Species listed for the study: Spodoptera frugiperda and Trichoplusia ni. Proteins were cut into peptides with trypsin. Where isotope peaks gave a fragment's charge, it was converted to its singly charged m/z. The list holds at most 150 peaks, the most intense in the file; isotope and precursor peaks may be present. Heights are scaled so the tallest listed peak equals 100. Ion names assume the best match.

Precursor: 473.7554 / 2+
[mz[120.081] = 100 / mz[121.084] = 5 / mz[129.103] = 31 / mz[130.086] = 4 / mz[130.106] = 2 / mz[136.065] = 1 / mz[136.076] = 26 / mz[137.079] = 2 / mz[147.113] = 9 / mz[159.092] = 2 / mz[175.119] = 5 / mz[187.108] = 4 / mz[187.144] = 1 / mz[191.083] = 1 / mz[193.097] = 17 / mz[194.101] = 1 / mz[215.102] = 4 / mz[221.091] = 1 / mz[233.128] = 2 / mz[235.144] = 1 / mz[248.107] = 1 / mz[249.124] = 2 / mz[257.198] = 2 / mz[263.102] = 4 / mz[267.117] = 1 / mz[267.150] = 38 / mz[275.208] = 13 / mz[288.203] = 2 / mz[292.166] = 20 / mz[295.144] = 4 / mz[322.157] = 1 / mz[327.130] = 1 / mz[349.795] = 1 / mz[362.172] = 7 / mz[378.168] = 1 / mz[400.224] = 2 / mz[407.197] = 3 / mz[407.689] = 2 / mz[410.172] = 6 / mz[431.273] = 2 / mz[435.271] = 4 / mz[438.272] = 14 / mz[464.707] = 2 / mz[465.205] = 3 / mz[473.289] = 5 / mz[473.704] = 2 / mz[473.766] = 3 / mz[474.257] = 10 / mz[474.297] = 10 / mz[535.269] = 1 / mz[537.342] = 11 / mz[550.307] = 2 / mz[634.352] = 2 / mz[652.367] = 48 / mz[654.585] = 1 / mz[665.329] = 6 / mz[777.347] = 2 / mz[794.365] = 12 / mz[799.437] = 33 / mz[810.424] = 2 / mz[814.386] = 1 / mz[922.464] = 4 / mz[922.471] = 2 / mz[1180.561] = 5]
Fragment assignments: y1 147.11, y2 275.21, y3 438.27, y4 537.34, y5 652.37, y6 799.44, y6^2+ 400.22, b2 295.14, b3 410.17, y1-18 129.10, y1-17 130.09, y2-18 257.20, y5-18 634.35, a2 267.15, int. DV-28 187.11, int. DV 215.10, int. FD 263.10, int. YK 292.17, int. FDV 362.17, int. DVY 378.17, imm(F) 120.08, imm(Y) 136.08, imm(F) M+1 121.08, y1-18 M+1 130.11, imm(Y) M+1 137.08
Peptide call: FFDVYKK (prob. 99%)
Mods: none | Backbone bonds with an ion: 6 of 6 | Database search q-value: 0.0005 | Source protein: N-alpha-acetyltransferase 15, NatA auxiliary subunit-like isoform X1 (LOC113500141, A0A7E5W8V7) | Cleavage: one end was not made by the enzyme